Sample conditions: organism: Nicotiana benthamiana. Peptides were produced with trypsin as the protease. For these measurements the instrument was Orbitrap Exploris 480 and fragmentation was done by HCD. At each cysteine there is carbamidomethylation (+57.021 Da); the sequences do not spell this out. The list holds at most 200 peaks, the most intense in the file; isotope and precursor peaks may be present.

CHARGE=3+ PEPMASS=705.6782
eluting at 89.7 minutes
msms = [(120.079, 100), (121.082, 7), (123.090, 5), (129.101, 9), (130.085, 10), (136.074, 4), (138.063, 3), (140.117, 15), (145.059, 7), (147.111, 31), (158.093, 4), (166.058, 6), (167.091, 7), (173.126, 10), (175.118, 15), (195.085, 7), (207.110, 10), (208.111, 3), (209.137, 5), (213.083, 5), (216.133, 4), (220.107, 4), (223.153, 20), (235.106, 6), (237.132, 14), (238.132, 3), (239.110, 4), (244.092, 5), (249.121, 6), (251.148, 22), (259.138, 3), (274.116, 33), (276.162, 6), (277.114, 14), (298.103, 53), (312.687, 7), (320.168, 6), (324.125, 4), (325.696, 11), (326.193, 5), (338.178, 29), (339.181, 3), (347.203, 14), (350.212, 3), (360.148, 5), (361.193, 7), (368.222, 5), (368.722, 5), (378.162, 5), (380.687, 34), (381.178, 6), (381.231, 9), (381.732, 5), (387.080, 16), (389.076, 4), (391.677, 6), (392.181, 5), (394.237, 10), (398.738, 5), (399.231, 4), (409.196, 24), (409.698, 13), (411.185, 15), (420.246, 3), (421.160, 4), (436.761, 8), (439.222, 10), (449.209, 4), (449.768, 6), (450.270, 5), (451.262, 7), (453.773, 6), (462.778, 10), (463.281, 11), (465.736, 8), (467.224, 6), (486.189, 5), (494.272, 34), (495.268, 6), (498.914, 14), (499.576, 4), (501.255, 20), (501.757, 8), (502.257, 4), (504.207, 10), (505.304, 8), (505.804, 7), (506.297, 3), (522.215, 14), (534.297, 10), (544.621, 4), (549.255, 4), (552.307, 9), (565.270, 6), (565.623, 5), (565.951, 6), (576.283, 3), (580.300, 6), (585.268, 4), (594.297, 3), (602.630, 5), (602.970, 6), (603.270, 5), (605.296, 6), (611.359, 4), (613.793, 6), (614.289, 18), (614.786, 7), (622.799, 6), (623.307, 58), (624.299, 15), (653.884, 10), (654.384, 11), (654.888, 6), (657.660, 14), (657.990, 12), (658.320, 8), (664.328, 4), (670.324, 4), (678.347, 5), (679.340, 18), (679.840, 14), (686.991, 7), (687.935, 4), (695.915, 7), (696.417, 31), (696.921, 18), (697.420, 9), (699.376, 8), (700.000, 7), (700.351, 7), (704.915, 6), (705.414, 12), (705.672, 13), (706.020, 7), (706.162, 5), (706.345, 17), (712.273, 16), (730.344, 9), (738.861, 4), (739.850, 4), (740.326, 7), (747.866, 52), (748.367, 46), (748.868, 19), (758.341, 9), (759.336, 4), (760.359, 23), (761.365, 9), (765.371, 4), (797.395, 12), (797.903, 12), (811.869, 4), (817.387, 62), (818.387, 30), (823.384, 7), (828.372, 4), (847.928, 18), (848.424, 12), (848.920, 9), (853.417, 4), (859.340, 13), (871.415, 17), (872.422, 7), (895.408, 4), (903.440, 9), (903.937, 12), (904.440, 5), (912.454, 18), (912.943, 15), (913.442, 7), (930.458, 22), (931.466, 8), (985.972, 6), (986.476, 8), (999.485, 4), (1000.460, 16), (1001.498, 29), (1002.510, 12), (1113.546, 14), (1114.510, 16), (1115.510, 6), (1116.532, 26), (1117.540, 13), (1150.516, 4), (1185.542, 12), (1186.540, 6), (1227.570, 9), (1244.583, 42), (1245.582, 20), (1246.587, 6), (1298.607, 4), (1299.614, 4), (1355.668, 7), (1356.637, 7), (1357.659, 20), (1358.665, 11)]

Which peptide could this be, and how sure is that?
GSFETVHIQDALGHEFATR (secure, 99%)

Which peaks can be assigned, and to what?
  120.079 immonium F
  121.082 immonium F isotope
  145.059 b2
  158.093 y1-NH3
  167.091 int(GH-CO)
  175.118 y1
  195.085 int(GH)
  207.110 int(SF-CO)
  208.111 int(SF-CO) isotope
  209.137 int(VH-CO)
  223.153 int(HI-CO)
  235.106 int(SF)
  237.132 int(VH)
  244.092 int(QD)
  249.121 int(FE-CO)
  251.148 int(HI)
  259.138 y2-NH3
  274.116 b3-H2O
  276.162 y2
  277.114 int(FE)
  320.168 int(TVH-H2O)
  324.125 int(GHE)
  338.178 int(TVH)
  339.181 int(TVH) isotope
  347.203 y3
  350.212 int(VHI)
  378.162 int(FET)
  380.687 y6++
  409.196 y7++
  409.698 y7++ isotope
  421.160 b4
  451.262 int(TVHI)
  465.736 y8++
  494.272 y4
  501.255 y9++
  501.757 y9++ isotope
  502.257 y9++ 2nd isotope
  504.207 b5-H2O
  522.215 b5
  603.270 b6-H2O
  605.296 y5-H2O
  613.793 y11-H2O++
  614.289 y11-NH3++
  614.786 y11-NH3++ isotope
  622.799 y11++
  623.307 y5
  657.660 y17+++
  657.990 y17+++ isotope
  658.320 y17+++ 2nd isotope
  670.324 y12-H2O++
  679.340 y12++
  679.840 y12++ isotope
  700.000 p-NH3+++
  705.672 p+++
  730.344 a7
  738.861 y13-H2O++
  740.326 b7-H2O
  747.866 y13++
  748.367 y13++ isotope
  748.868 y13++ 2nd isotope
  758.341 b7
  760.359 y6
  761.365 y6 isotope
  797.395 y14++
  797.903 y14++ isotope
  817.387 y7
  818.387 y7 isotope
  847.928 y15++
  848.424 y15++ isotope
  848.920 y15++ 2nd isotope
  853.417 b8-H2O
  871.415 b8
  872.422 b8 isotope
  903.440 y16-H2O++
  903.937 y16-NH3++
  904.440 y16-NH3++ isotope
  912.454 y16++
  930.458 y8
  931.466 y8 isotope
  985.972 y17++
  986.476 y17++ isotope
  999.485 b9
  1001.498 y9
  1002.510 y9 isotope
  1114.510 b10
  1115.510 b10 isotope
  1116.532 y10
  1117.540 y10 isotope
  1185.542 b11
  1186.540 b11 isotope
  1227.570 y11-NH3
  1244.583 y11
  1245.582 y11 isotope
  1246.587 y11 2nd isotope
  1298.607 b12
  1299.614 b12 isotope
  1355.668 b13
  1357.659 y12
  1358.665 y12 isotope